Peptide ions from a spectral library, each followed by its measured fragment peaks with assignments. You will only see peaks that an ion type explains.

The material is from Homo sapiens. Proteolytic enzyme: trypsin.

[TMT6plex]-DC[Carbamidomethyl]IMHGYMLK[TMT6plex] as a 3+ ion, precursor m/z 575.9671
104.053|0.10 <M immonium>
110.072|1.00 <H immonium>
136.076|0.05 <Y immonium>
195.087|0.08 <int. HG>
230.169|0.29 <intact tag>
345.197|0.06 <b1>
376.276|0.32 <y1>
472.217|0.06 <b6++>
489.360|0.21 <y2>
505.230|0.38 <b2>
590.318|0.24 <a3>
618.314|0.44 <b3>
620.400|0.16 <y3>
749.349|0.44 <b4>
783.471|0.13 <y4>
840.483|0.16 <y5>
Assignment confidence: 0.99

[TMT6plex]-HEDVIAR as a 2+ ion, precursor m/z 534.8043
110.072|0.19 <H immonium>
112.087|0.09 <R-NH3 immonium>
158.092|0.30 <y1-NH3>
175.119|1.00 <y1>
229.130|0.20 <y2-NH3>
230.170|0.72 <intact tag>
246.157|0.04 <y2>
339.235|0.16 <a1>
367.229|0.20 <b1>
458.308|0.65 <y4>
496.271|0.05 <b2>
573.332|0.16 <y5>
611.297|0.85 <b3>
702.379|0.15 <y6>
710.367|0.53 <b4>
823.450|0.17 <b5>
Assignment confidence: 0.99

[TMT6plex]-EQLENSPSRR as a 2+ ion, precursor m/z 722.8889
112.087|0.08 <R-NH3 immonium>
175.119|1.00 <y1>
230.170|0.31 <intact tag>
331.218|0.11 <y2>
359.212|0.22 <b1>
459.275|0.03 <a2>
487.270|0.23 <b2>
543.787|0.02 <y9++>
600.352|0.12 <b3>
699.362|0.05 <y6-NH3>
714.376|0.21 <p-NH3++>
716.377|0.04 <y6>
729.397|0.19 <b4>
843.438|0.14 <b5>
902.474|0.04 <a6>
912.461|0.03 <b6-H2O>
930.473|0.21 <b6>
1114.547|0.04 <b8>
1242.661|0.08 <a9>
1270.650|0.16 <b9>
Assignment confidence: 0.99

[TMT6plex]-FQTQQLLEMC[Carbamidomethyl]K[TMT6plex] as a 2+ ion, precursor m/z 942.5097
101.071|0.02 <Q immonium>
230.170|1.00 <intact tag>
349.244|0.15 <a1>
355.231|0.01 <int. QLL>
358.171|0.02 <int. QTQ>
376.276|0.19 <y1>
377.238|0.29 <b1>
477.304|0.08 <a2>
505.298|0.31 <b2>
536.306|0.20 <y2>
578.346|0.06 <a3>
588.336|0.02 <b3-H2O>
606.344|0.14 <b3>
667.348|0.30 <y3>
706.411|0.05 <a4>
716.394|0.03 <b4-H2O>
734.404|0.19 <b4>
778.378|0.04 <y4-H2O>
796.389|0.19 <y4>
834.469|0.07 <a5>
862.459|0.29 <b5>
909.475|0.20 <y5>
934.005|0.01 <p-NH3++>
958.525|0.01 <b6-NH3>
975.547|0.23 <b6>
1022.563|0.15 <y6>
1088.627|0.13 <b7>
1132.615|0.02 <y7-H2O>
1133.584|0.05 <y7-NH3>
1150.624|0.08 <y7>
1200.647|0.02 <b8-NH3>
1217.677|0.17 <b8>
1261.647|0.04 <y8-NH3>
1278.675|0.02 <y8>
1348.712|0.04 <b9>
1379.716|0.06 <y9>
1507.789|0.03 <y10>
Assignment confidence: 0.99

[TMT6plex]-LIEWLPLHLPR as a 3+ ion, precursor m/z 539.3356
110.072|0.24 <H immonium>
159.092|0.57 <W immonium>
175.120|0.06 <y1>
230.170|0.08 <intact tag>
251.150|0.08 <int. LH>
255.145|0.08 <y2-NH3>
261.661|0.05 <y4++>
272.172|0.23 <y2>
343.254|0.25 <b1>
348.203|0.11 <int. PLH>
456.338|0.23 <b2>
522.316|0.25 <y4>
557.382|0.08 <a3>
585.381|1.00 <b3>
635.397|0.07 <y5>
732.453|0.59 <y6>
743.470|0.07 <a4>
771.460|0.24 <b4>
Assignment confidence: 0.99